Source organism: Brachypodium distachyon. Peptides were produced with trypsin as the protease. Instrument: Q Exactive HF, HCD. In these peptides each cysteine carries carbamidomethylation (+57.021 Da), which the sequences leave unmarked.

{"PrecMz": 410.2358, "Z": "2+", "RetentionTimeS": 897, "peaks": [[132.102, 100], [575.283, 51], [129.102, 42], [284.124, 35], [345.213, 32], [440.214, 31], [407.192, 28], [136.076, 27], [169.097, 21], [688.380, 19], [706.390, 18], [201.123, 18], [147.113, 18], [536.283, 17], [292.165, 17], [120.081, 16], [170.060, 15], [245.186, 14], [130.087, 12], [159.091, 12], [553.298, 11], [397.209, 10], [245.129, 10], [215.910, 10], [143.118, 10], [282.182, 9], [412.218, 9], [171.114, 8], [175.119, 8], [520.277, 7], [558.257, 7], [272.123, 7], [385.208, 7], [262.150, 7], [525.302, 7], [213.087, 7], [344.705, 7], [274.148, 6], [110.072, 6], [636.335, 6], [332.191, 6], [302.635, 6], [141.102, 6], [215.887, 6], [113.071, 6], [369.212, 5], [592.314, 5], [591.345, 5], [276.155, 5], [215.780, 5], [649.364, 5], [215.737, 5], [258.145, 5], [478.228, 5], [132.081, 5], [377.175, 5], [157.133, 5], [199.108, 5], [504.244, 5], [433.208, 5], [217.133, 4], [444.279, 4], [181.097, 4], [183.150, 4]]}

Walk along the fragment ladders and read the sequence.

For the precursor at m/z 410.2358 in charge state 2+, the neutral mass is 818.457 Da.

With a proton (1.007) as the starting point, the b ladder from the N-terminus reads:
b2 292.165: +291.158 = a mass that would fit K + Y
b3 407.192: +115.027 = D
b4 504.244: +97.052 = P
b5 575.283: +71.039 = A
MH+ less water exceeds the last b ion by 226.17, corresponding to a mass that would fit L/I + L/I

Sequence with mass gaps: [gap 291.158]DPA[gap 226.17].

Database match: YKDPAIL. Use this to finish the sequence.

291.158: YK, 291.158 by calculation
226.17: IL, 226.168 by calculation
Calculated mass 818.454 Da; observed 818.457 Da.

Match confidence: strong, 95%
Ions assigned: 132.102 is y1 | 136.076 is Imm-Y | 245.186 is y2 | 282.182 is int. PAI | 284.124 is int. DPA | 292.165 is b2 | 397.209 is int. DPAI | 407.192 is b3 | 412.218 is int. KDPA | 504.244 is b4 | 558.257 is b5-NH3 | 575.283 is b5